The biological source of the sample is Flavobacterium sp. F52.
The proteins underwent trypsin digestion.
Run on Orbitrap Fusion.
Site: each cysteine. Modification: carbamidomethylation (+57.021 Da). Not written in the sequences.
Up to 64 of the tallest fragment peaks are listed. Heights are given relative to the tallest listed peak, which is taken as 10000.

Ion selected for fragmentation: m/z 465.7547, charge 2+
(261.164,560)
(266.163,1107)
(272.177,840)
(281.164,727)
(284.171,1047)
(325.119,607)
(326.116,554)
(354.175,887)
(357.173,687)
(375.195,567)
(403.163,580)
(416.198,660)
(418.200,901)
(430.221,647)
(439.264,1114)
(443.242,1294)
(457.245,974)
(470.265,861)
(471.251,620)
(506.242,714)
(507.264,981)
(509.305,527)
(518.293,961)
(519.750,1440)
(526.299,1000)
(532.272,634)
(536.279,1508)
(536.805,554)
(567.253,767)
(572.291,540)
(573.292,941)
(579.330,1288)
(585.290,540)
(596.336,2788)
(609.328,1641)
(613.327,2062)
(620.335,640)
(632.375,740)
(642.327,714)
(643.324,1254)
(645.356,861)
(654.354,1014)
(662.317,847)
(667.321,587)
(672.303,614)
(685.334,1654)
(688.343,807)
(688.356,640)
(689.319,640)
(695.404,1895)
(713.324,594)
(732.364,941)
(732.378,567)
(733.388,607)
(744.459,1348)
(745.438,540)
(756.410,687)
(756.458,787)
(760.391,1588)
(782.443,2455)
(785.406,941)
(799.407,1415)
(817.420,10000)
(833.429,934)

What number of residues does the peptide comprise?
Residues: 8.

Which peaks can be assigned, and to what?
284.171 y2, 457.245 p-NH3++, 526.299 y4, 613.327 y5, 760.391 y6, 799.407 y7-H2O, 817.420 y7

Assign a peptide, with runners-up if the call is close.
1) IGFSEIHK: 0.98

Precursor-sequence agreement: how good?
That is an error of -2.4 ppm, since the calculated m/z is 465.7558.

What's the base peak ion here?
That peak, m/z 817.420, is y7: the last 7 residues (GFSEIHK), charge 1+.

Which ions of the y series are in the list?
y2, y4, y5, y6 and y7.

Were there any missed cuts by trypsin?
None.